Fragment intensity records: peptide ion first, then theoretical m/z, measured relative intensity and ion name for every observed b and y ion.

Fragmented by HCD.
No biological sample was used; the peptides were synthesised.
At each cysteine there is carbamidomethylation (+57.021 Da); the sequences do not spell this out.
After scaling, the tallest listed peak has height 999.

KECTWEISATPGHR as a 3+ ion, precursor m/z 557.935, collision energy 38
175.119 290 y1
233.630 260 y4(2+)
258.145 40 b2
260.115 30 b4(2+)
284.154 40 y5(2+)
312.178 40 y2
353.155 50 b5(2+)
369.199 170 y3
417.676 20 b6(2+)
418.175 50 b3
466.252 999 y4
517.734 20 b8(2+)
519.223 90 b4
567.300 230 y5
638.337 270 y6
705.302 190 b5
725.369 609 y7
834.345 350 b6
838.453 110 y8
947.429 60 b7
967.496 30 y9
1034.461 20 b8
1105.498 20 b9

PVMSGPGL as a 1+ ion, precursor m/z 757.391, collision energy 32
189.123 20 y2
197.128 689 b2
286.176 999 y3
328.169 260 b3
343.198 519 y4
415.201 220 b4
430.230 310 y5
472.222 190 b5
561.270 280 y6
569.275 30 b6
626.297 70 b7
660.339 30 y7

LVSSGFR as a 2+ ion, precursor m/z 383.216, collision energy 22
213.160 210 b2
300.192 10 b3
379.209 20 y3
466.241 50 y4
553.273 999 y5
652.341 100 y6

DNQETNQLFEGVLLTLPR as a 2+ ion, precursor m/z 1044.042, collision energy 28
175.119 70 y1
230.077 60 b2
272.172 999 y2
358.136 150 b3
385.256 609 y3
486.303 679 y4
487.178 200 b4
588.226 110 b5
599.388 529 y5
702.269 50 b6
712.472 609 y6
811.540 90 y7
830.328 200 b7
868.561 519 y8
929.507 30 y16(2+)
943.412 220 b8
997.604 470 y9
1090.480 70 b9
1144.672 799 y10
1219.523 60 b10
1257.757 440 y11
1276.544 30 b11
1375.612 100 b12
1385.815 160 y12
1488.697 40 b13
1499.858 160 y13
1600.906 160 y14
1729.948 40 y15

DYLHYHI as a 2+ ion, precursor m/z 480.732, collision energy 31
132.102 140 y1
269.161 999 y2
279.098 549 b2
285.145 290 y4(2+)
341.687 310 y5(2+)
392.182 70 b3
415.185 60 b6(2+)
423.219 150 y6(2+)
432.224 559 y3
529.241 230 b4
569.283 589 y4
682.367 380 y5
692.304 150 b5
829.363 80 b6

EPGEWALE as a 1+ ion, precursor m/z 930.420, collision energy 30
148.060 405 y1
227.103 972 b2
261.145 648 y2
284.124 999 b3
599.246 621 b5
670.283 459 b6
783.367 432 b7
801.378 270 y7

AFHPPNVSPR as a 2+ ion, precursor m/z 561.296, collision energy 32
272.172 10 y2
335.188 40 y6(2+)
356.172 400 b3
383.714 360 y7(2+)
452.243 210 y8(2+)
572.315 10 y5
669.368 150 y6
766.421 999 y7
903.480 30 y8

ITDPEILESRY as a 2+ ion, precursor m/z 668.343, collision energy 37
182.081 20 y1
215.139 150 b2
330.166 60 b3
338.182 30 y2
425.214 460 y3
427.219 30 b4
503.764 120 y8(2+)
554.257 280 y4
556.261 40 b5
667.341 579 y5
669.345 20 b6
780.425 490 y6
909.468 260 y7
1006.520 999 y8
1121.547 140 y9
1222.595 80 y10

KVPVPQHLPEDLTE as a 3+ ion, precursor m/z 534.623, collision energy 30
148.060 999 y1
228.171 190 b2
249.108 579 y2
393.735 40 b7(2+)
424.292 70 b4
450.277 40 b8(2+)
563.324 50 b10(2+)
620.838 649 b11(2+)
677.380 470 b12(2+)
687.849 20 y12(2+)
703.314 10 y6
727.904 170 b13(2+)
737.383 10 y13(2+)
786.462 30 b7
899.546 100 b8
1240.668 10 b11

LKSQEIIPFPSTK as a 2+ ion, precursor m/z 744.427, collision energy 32
147.113 50 y1
242.186 260 b2
248.160 100 y2
329.218 80 b3
335.193 60 y3
432.245 769 y4
457.277 20 b4
579.314 70 y5
580.322 10 y10(2+)
586.320 80 b5
676.366 999 y6
687.885 180 y12(2+)
699.404 130 b6
789.451 220 y7
812.488 150 b7
902.535 120 y8
1031.577 110 y9
1056.609 70 b9
1159.636 50 y10
1246.668 350 y11